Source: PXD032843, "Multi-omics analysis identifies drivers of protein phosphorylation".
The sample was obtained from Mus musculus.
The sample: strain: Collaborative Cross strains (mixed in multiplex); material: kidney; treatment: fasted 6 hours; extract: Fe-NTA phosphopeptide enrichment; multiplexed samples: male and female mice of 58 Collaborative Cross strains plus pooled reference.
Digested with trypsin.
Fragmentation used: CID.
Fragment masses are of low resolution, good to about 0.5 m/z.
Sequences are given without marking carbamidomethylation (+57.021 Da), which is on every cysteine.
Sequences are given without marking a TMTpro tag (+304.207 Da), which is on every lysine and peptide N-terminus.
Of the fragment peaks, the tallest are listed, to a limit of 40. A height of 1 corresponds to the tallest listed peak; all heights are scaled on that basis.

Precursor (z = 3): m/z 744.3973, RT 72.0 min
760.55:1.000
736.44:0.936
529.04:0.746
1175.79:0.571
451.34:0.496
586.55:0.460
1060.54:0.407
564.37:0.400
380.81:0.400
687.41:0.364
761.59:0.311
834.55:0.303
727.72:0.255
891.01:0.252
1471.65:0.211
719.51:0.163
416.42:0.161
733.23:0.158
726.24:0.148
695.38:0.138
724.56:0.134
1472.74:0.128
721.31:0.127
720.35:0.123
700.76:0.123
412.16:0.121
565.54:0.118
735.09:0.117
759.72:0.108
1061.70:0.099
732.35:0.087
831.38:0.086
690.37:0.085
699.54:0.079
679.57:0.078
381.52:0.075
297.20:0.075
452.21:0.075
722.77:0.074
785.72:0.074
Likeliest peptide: DSSSS(+79.97)LVDPQAPVIK (favoured, 75%); else DS(+79.97)SSSLVDPQAPVIK (outside chance, 5%); else other (outside chance, 20%)
Too few site-determining ions to place the modification firmly.
Ions assigned (first sequence):
380.81 → y4++
416.42 → y5++
451.34 → y1+
452.21 → y1+ isotope
529.04 → y7++
564.37 → y2+
565.54 → y2+ isotope
586.55 → y8++
687.41 → b11-H3PO4++
700.76 → b10++
736.44 → b11++
760.55 → y4+
761.59 → y4+ isotope
785.72 → b13-H3PO4++
834.55 → b13++
891.01 → b14++
1060.54 → b7+
1061.70 → b7+ isotope
1471.65 → b11+
1472.74 → b11+ isotope